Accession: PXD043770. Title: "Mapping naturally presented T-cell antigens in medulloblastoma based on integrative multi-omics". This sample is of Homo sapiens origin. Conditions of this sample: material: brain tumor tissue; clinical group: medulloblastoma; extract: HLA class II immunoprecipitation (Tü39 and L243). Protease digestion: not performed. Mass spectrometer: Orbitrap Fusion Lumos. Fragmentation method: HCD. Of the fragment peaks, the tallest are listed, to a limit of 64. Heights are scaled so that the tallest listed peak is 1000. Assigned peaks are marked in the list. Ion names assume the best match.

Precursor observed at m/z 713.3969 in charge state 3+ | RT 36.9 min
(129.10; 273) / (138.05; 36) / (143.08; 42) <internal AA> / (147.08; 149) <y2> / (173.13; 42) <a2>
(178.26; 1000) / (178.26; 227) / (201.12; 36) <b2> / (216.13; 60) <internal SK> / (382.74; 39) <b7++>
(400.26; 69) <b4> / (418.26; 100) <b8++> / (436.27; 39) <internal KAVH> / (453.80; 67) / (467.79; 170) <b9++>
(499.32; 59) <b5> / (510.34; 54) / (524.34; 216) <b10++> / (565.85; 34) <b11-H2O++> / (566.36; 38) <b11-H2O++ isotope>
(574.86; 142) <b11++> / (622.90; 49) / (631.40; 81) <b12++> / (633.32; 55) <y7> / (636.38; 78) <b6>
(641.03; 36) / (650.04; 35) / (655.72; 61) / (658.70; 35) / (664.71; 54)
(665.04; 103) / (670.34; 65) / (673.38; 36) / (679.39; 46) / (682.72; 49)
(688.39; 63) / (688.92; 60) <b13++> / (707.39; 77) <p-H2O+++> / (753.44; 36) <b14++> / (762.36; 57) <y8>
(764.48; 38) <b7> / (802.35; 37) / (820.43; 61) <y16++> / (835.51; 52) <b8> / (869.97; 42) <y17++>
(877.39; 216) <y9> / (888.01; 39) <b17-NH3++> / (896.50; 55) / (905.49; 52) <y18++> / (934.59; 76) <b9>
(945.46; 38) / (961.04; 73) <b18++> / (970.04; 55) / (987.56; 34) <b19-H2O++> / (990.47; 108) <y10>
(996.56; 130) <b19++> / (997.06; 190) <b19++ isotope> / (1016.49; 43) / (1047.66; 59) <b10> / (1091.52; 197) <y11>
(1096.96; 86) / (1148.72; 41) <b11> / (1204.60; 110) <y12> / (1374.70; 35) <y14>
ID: LSKAVHKAVLTIDEKGTEAAG (confidence 99%)
Elemental formula: C93H160N26O31
Calculated mass: 2137.1743 Da
Precursor error: -2.5 ppm
Matched intensity: 55%
Bonds covered: 15 of 20
Protein match: Alpha-1-antitrypsin (SERPINA1, P01009)
Species: Homo sapiens
Observed mass: 2137.169 Da
Residues whose order the peaks leave open: L1-S2, K15-E18, A20-G21